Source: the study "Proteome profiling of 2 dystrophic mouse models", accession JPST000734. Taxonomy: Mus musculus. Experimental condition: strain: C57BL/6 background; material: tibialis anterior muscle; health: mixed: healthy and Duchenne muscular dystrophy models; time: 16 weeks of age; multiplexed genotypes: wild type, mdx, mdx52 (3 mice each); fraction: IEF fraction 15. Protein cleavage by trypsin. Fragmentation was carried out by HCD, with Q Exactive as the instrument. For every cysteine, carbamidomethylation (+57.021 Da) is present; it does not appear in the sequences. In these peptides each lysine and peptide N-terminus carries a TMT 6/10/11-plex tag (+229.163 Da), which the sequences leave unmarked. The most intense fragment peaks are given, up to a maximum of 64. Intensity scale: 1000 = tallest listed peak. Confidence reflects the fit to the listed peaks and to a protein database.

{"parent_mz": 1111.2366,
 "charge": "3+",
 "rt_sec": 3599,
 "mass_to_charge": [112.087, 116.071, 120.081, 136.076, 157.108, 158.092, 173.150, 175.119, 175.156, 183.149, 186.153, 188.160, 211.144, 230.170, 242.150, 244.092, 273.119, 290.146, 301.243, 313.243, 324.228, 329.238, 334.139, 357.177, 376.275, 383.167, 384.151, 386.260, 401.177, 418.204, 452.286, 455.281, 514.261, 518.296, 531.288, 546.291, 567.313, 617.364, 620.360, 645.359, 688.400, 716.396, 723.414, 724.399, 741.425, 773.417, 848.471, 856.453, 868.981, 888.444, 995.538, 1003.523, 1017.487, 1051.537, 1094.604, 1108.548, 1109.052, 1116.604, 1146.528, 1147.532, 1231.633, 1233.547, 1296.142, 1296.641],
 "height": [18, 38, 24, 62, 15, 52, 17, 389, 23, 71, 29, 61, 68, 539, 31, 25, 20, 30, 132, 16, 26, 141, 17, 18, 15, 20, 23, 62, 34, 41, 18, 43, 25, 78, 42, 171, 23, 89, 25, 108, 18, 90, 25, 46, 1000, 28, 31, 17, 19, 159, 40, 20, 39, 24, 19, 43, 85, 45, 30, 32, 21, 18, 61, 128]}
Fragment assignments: 175.119 = y1 | 290.146 = y2 | 418.204 = y3 | 531.288 = y4 | 741.425 = y6 | 856.453 = y7 | 1003.523 = y8 | 1116.604 = y9 | 1231.633 = y10 | 329.238 = b1 | 386.260 = b2 | 546.291 = b3 | 645.359 = b4 | 716.396 = b5 | 773.417 = b6 | 888.444 = b7 | 1017.487 = b8 | 1146.528 = b9 | 1108.548 = b16^2 | 1296.142 = b19^2 | 157.108 = y1-18 | 158.092 = y1-17 | 273.119 = y2-17 | 401.177 = y3-17 | 514.261 = y4-17 | 723.414 = y6-18 | 724.399 = y6-17 | 301.243 = a1 | 518.296 = a3 | 617.364 = a4 | 688.400 = a5 | 183.149 = int(PI-28) | 211.144 = int(PI) | 242.150 = int(IQ) | 244.092 = int(QD) | 324.228 = int(PII) | 357.177 = int(IQD) | 452.286 = int(PIIQ) | 567.313 = int(PIIQD) | 620.360 = int(FKD) | 112.087 = imm R-17 | 120.081 = imm F | 136.076 = imm Y | 230.170 = cleaved tag | 1109.052 = b16^2+i | 1147.532 = b9+i | 1296.641 = b19^2+i
Proposed sequence: VGCVAGDEESYTVFKDLFDPIIQDR, near certain
PTMs: only the fixed ones; Monoisotopic mass: 3330.6848 Da; Mass error: +1.0 ppm; Explained intensity: 90%; Backbone bonds with an ion: 18 of 24; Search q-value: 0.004; From protein: Creatine kinase M-type (Ckm, P07310); Species: Mus musculus; Measured neutral mass: 3330.688 Da; Termini: one end was not made by the enzyme